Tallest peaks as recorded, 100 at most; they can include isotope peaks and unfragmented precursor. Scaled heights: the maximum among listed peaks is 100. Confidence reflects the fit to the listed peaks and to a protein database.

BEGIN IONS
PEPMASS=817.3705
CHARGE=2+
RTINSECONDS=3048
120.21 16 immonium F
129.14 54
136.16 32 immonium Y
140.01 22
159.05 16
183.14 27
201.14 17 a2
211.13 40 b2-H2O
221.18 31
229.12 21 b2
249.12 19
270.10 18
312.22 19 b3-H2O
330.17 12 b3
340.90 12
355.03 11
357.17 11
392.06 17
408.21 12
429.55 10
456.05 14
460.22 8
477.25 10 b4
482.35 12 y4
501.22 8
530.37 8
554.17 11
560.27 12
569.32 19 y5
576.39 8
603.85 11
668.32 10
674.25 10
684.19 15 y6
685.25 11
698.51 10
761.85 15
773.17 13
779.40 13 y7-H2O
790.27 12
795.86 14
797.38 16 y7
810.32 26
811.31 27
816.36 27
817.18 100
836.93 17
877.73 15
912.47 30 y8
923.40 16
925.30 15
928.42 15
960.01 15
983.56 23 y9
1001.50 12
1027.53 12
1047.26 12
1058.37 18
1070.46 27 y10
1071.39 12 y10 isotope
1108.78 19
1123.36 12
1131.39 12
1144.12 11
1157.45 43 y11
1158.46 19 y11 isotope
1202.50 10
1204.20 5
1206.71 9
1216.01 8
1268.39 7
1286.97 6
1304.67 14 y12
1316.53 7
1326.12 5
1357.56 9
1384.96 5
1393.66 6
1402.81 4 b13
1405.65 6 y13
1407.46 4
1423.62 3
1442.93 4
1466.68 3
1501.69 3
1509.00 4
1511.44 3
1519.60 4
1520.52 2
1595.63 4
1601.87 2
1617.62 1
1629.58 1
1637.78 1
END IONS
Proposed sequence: LDTFSSADLDSSYGR
Probability correct: 0.99
PTMs: none
Calculated mass: 1632.7267 Da
Mass error: -0.2 ppm
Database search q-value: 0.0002
Protein: Transcriptional repressor scratch 1 (Scrt1, Q99M85)
Precursor neutral mass: 1632.726 Da
Order not fixed by the main ion series: L1-D2, S12-Y13, G14-R15

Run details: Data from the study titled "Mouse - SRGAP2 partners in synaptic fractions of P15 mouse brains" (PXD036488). Origin (species): Mus musculus. Digestion: trypsin. Instrument and fragmentation method: Orbitrap Fusion, HCD. Low-resolution MS/MS; allow 0.5 m/z on fragment masses.